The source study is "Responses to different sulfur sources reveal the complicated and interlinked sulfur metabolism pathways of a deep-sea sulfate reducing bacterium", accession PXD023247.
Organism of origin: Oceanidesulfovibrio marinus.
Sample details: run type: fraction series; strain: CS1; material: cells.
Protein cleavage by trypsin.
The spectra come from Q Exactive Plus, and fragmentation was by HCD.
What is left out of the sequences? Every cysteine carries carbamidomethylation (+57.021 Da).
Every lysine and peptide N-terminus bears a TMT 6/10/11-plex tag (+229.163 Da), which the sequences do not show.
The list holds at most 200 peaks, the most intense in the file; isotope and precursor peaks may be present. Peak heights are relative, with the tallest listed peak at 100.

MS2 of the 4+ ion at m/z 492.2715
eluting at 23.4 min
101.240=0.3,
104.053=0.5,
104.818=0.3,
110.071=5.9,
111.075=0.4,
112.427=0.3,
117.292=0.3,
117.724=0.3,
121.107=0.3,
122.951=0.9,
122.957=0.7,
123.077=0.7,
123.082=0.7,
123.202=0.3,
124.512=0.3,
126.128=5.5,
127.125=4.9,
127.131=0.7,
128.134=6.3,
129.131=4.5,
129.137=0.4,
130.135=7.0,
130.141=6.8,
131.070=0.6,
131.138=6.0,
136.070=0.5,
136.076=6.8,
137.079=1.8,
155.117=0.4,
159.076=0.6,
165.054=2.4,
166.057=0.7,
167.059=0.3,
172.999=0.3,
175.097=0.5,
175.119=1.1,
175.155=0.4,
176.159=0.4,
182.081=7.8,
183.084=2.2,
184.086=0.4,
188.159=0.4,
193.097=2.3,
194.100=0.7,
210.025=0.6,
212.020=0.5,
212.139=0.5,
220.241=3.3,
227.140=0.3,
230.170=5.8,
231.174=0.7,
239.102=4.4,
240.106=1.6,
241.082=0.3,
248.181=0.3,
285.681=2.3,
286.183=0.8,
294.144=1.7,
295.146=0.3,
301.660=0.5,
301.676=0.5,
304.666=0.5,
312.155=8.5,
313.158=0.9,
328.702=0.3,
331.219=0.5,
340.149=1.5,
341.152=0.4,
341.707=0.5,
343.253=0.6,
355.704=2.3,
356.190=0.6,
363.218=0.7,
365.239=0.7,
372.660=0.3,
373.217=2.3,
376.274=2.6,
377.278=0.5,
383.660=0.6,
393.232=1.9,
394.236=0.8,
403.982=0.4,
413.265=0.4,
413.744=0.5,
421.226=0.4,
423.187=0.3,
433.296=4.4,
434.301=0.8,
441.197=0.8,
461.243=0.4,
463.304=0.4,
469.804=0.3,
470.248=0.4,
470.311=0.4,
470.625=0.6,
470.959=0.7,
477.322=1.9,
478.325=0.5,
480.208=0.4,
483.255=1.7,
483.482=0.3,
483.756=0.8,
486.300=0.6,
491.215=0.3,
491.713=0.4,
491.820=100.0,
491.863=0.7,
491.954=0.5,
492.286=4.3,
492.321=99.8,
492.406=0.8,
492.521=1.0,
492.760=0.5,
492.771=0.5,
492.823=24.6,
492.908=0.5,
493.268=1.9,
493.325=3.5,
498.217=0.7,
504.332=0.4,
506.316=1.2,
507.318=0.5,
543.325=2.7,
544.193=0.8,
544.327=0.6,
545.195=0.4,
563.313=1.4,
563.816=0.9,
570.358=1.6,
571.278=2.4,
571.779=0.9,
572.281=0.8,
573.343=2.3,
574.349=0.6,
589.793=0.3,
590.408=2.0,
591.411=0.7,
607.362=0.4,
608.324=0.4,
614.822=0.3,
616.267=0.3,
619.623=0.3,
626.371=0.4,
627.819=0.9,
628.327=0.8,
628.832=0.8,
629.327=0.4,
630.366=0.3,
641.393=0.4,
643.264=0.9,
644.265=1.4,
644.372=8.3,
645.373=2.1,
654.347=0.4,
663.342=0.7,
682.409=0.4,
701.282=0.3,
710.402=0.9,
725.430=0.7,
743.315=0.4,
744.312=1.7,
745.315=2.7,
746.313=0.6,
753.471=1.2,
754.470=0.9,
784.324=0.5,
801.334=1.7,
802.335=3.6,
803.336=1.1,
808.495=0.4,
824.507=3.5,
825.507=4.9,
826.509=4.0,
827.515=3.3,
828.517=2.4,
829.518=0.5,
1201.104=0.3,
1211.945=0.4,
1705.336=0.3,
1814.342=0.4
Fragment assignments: y1 +K at 376.274, y2 +G at 433.296, y3 +H at 570.358, y3²⁺ at 285.681, y4 +A at 641.393, y6 +LA at 825.507, y9²⁺ +GQD at 563.313, y10²⁺ +M at 628.832, b1 +I at 343.253, b3 +TE at 573.343, b4 +H at 710.402, b4²⁺ at 355.704, b5²⁺ +M at 421.226, b8²⁺ +GQD at 571.278, b9²⁺ +L at 627.819, b10²⁺ +A at 663.342, a4 at 682.409, Imm-M at 104.053, Imm-H at 110.071, intact tag at 230.170, reporter at 126.128, reporter at 127.125, reporter at 127.131, reporter at 128.134, reporter at 129.131, reporter at 129.137, reporter at 130.135, reporter at 130.141, reporter at 131.138, Imm-H iso1 at 111.075, intact tag iso1 at 231.174, y3²⁺ iso1 at 286.183, y1 iso1 at 377.278, y2 iso1 at 434.301, y9²⁺ iso1 at 563.816, b8²⁺ iso1 at 571.779, b8²⁺ iso2 at 572.281, b3 iso1 at 574.349, b9²⁺ iso1 at 628.327, y6 iso1 at 826.509, y6 iso2 at 827.515, y6 iso3 at 828.517
Match: ITEHMGQDLAAHGK
Assignment confidence: 0.99
Theoretical neutral mass: 1965.0508 Da | Error: +3.1 ppm | Explained intensity: 21% | Species: Oceanidesulfovibrio marinus | Residues whose order the peaks leave open: T2-E3, G6-D8